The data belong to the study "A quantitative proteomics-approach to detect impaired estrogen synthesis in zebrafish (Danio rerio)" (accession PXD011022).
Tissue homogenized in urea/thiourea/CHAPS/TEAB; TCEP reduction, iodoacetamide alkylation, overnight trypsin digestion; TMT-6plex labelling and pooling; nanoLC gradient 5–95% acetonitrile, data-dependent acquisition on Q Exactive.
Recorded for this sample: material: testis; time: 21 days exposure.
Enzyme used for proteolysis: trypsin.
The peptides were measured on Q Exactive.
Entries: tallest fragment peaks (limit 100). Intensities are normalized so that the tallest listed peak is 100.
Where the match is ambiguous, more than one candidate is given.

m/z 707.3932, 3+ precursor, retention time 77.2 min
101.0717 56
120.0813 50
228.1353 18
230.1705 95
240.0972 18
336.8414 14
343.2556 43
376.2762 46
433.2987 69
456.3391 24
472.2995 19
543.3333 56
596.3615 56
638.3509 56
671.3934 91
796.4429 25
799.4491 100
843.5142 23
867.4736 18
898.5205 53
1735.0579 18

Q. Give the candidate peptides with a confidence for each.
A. (tmt)-ELAQQVQQVAAEYGK(tmt), probability 99%

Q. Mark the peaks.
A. y1 +K(tmt) 376.2762, y2 +G 433.2987, y3 +Y 596.3615, y5 +AE 796.4429, y6 +A 867.4736, b2 +(tmt)-EL 472.2995, b3 +A 543.3333, b4 +Q 671.3934, b5 +Q 799.4491, b6 +V 898.5205, QV internal 228.1353, imm(Q) 101.0717, whole tag 230.1705